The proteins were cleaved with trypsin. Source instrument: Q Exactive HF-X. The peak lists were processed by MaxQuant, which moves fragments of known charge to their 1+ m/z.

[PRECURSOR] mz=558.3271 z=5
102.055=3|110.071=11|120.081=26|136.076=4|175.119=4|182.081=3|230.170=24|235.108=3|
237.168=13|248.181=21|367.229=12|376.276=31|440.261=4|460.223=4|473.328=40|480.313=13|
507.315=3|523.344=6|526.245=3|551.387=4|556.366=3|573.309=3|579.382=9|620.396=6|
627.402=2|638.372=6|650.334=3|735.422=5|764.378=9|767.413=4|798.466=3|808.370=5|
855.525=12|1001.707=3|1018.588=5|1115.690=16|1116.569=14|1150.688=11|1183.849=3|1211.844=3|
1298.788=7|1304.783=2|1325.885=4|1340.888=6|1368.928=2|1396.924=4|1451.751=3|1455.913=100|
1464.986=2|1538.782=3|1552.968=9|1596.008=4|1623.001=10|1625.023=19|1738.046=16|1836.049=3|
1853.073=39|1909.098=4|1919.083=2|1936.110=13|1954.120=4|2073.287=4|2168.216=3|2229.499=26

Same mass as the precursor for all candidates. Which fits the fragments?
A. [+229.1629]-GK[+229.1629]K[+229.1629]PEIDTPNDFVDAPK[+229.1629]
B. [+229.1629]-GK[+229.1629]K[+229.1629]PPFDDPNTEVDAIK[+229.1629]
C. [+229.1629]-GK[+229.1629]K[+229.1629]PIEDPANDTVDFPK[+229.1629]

[+229.1629]-GK[+229.1629]K[+229.1629]PIEDPANDTVDFPK[+229.1629], candidate C.

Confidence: almost certain
Peak identities: 1455.913 (b7), 473.328 (y2), 1853.073 (b11), 376.276 (y1), 120.081 (immonium F), 230.170 (whole tag), 1738.046 (b10), 1936.110 (b12-H2O), 237.168 (y2^2+), 1552.968 (b8), 620.396 (y3), 1340.888 (b6), 735.422 (y4), 1018.588 (b13-NH3^2+), 1954.120 (b12), 1001.707 (b3), 1836.049 (b11-NH3), 2168.216 (b14), 1211.844 (b5), 1183.849 (a5), 102.055 (immonium E)